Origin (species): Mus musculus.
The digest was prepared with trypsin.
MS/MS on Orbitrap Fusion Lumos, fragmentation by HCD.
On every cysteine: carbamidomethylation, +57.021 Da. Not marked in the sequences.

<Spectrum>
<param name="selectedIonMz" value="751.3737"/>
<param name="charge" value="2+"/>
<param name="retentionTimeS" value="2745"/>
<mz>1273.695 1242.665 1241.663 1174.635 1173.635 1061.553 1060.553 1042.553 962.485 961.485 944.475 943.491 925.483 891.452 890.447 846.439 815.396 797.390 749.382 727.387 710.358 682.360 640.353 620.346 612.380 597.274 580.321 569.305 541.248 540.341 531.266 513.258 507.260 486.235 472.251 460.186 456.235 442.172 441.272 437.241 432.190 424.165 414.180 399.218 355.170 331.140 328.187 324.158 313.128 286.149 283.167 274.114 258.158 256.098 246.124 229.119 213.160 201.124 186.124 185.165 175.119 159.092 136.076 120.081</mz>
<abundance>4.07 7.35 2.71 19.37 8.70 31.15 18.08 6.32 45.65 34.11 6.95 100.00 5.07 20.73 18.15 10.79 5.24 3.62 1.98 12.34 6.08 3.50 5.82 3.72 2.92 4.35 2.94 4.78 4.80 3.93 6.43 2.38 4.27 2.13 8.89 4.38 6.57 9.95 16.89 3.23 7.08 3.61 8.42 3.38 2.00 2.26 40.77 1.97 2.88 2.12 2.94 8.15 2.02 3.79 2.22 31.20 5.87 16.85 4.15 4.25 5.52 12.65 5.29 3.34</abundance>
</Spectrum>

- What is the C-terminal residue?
  Residue: lysine (K).

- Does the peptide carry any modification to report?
  No, none to report.

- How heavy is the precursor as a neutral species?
  The m/z less the proton mass (1.00728), all multiplied by 2, is 1500.733 Da.

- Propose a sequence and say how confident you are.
  EGSWVPPELCLSK
ID confidence: very strong, 99%

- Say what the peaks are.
  - 159.092: imm(W)
- 313.128: GSW-H2O internal
- 324.158: PPE internal
- 331.140: GSW internal
- 432.190: a4
- 437.241: PPEL internal
- 442.172: b4-H2O
- 460.186: b4
- 472.251: y8^2
- 507.260: y4
- 541.248: b5-H2O
- 597.274: PPELC internal
- 620.346: y5
- 710.358: PPELCL internal
- 749.382: y6
- 846.439: y7
- 925.483: y8-H2O
- 943.491: y8
- 1042.553: y9
Probable co-eluting peptide: DIVLVAYSALGSHR (2+, m/z 750.91): y1 175.119, b2 229.119, b3 328.187, b4 441.272, y4 456.235, b5 540.341, y6 640.353, y7 727.387, y8 890.447, y9 961.485, y10 1060.553, y11 1173.635